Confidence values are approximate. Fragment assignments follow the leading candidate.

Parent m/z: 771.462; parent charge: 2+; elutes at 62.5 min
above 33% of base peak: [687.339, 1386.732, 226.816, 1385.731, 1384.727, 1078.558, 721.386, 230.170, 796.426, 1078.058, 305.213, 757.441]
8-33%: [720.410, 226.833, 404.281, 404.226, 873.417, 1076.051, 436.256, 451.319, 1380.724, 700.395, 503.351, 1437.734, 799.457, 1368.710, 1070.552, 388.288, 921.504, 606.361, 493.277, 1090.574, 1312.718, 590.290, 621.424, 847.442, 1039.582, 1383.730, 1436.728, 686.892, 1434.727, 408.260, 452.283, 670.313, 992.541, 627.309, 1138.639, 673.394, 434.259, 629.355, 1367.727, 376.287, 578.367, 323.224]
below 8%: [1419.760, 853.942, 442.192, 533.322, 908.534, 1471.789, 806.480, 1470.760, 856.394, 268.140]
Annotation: y1 (451.319), y3 (621.424), y6 (908.534), y7 (1039.582), y8 (1138.639), b1 (404.281), b2 (503.351), b5 (806.480), b6 (921.504), b7 (992.541), a1 (376.287), cleaved tag (305.213)
Peptide: (+304.21)-VVMTADAVK(+304.21) (0.90)
Theoretical neutral mass: 1540.9144 Da
Bonds covered: 7 of 8
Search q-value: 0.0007
Measured neutral mass: 1540.909 Da
Stretches of unproven order: T4-A5
Further peaks fit a co-eluting peptide: (+304.21)-MGLDATNK(+304.21)WPGETQR (3+, m/z 771.41): y3 (404.226), b2 (493.277), y5 (590.290), b3 (606.361), y6 (687.339), b4 (721.386), y7 (873.417), y9 (1419.760)

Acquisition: The protease used was trypsin. Run on Orbitrap Fusion Lumos.